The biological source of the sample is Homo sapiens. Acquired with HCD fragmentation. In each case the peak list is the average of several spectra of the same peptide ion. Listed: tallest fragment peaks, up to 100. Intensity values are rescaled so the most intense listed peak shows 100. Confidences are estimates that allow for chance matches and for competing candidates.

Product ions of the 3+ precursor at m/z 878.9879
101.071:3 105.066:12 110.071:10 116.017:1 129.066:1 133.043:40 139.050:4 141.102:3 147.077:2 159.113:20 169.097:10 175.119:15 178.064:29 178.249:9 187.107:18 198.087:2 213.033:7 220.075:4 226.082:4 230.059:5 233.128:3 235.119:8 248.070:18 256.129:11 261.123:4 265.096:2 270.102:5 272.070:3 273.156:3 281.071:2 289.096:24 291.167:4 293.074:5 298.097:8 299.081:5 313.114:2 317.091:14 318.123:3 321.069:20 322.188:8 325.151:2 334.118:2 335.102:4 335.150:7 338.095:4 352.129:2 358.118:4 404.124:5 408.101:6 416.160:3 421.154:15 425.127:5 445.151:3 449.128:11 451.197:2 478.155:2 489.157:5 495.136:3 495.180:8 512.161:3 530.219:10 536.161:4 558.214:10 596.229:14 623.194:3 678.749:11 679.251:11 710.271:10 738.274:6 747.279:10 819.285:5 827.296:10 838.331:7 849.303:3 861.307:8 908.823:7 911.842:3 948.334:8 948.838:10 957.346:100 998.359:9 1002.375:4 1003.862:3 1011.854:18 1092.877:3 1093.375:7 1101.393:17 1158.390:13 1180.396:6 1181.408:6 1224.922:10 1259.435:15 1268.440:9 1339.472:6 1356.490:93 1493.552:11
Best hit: VSSC(cam)C(cam)QPYC(cam)HPTC(cam)C(cam)QNTC(cam)C(cam)R [very high, 99%]
PTMs: carbamidomethylation on C4, carbamidomethylation on C5, carbamidomethylation on C9, carbamidomethylation on C13, carbamidomethylation on C14, carbamidomethylation on C18 and carbamidomethylation on C19
Formula: C99H155N35O36S7
Calculated monoisotopic mass: 2633.9419 Da
Explained intensity: 79%
Bonds covered: 18 of 19
Order not fixed by the main ion series: C5-Q6
Peak assignments:
mz,ion
101.071,imm Q
110.071,imm H
133.043,imm C(cam)
159.113,a2
169.097,b2-H2O
175.119,y1
187.107,b2
220.075,int(SC(cam)-CO)
230.059,int(SC(cam)-H2O)
233.128,int(PY-CO)
235.119,int(HP)
248.070,int(SC(cam))
256.129,b3-H2O
261.123,int(PY)
270.102,int(C(cam)H-CO)
289.096,int(C(cam)Q)
293.074,int(C(cam)C(cam)-CO)
298.097,int(C(cam)H)
317.091,int(SSC(cam)-H2O)
318.123,y2-NH3
321.069,int(C(cam)C(cam))
335.102,int(SSC(cam))
335.150,y2
408.101,int(SC(cam)C(cam))
416.160,b4-H2O
421.154,int(PYC(cam))
449.128,int(C(cam)C(cam)Q)
478.155,y3-NH3
495.136,int(SSC(cam)C(cam))
495.180,y3
536.161,int(SC(cam)C(cam)Q)
558.214,int(PYC(cam)H)
596.229,y4
678.749,y10^2
679.251,y10^2+i
710.271,y5
738.274,y11-H2O^2
747.279,y11^2
827.296,y12^2
838.331,y6
908.823,y13^2
948.838,y14-NH3^2
957.346,y14^2
998.359,y7
1011.854,b16-NH3^2
1092.877,y16-NH3^2
1093.375,y16-NH3^2+i
1101.393,y16^2
1158.390,y8
1181.408,y17^2
1224.922,y18^2
1259.435,y9
1268.440,y19^2
1339.472,y10-NH3
1356.490,y10
1493.552,y11